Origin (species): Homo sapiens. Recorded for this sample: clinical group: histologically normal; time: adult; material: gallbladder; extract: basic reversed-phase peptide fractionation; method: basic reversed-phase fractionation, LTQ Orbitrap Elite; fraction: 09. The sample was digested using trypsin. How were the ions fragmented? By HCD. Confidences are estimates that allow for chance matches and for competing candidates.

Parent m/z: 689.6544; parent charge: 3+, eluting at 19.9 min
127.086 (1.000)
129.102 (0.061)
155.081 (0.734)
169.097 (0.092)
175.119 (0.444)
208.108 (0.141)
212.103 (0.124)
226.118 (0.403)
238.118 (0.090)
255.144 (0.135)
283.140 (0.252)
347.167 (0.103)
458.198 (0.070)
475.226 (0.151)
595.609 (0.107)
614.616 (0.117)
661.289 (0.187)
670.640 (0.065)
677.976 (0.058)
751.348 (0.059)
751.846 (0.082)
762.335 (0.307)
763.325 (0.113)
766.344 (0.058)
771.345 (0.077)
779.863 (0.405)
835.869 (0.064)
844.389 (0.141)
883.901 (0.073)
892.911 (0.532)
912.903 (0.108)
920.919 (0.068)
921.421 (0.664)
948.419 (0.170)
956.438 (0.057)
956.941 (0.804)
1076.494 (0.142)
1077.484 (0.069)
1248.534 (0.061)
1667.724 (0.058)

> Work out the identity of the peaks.
y1 +R at 175.119; y3 +GD at 347.167; y4 +Q at 475.226; y4 2+ at 238.118; y6 +GE at 661.289; y7 +T at 762.335; y10 +KGE at 1076.494; y12 +GD at 1248.534; y14 2+ +PR at 751.348; y15 2+ +G at 779.863; y16 2+ +Q[Deamidated] at 844.389; y17 2+ +P at 892.911; y18 2+ +G at 921.421; y18 3+ at 614.616; y19 2+ +A at 956.941; b2 +GP at 155.081; b3 +A at 226.118; b4 +G at 283.140; y4-NH3 at 458.198; y15-NH3 2+ at 771.345; y16-NH3 2+ at 835.869; y17-H2O 2+ at 883.901; y18-NH3 2+ at 912.903; b3-H2O at 208.108; a2 at 127.086; a4 at 255.144; int PA at 169.097; y14 2+ M+1 at 751.846

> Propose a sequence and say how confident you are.
GPAGPQ[Deamidated]GPRGDKGETGEQGDR (prob. 0.99)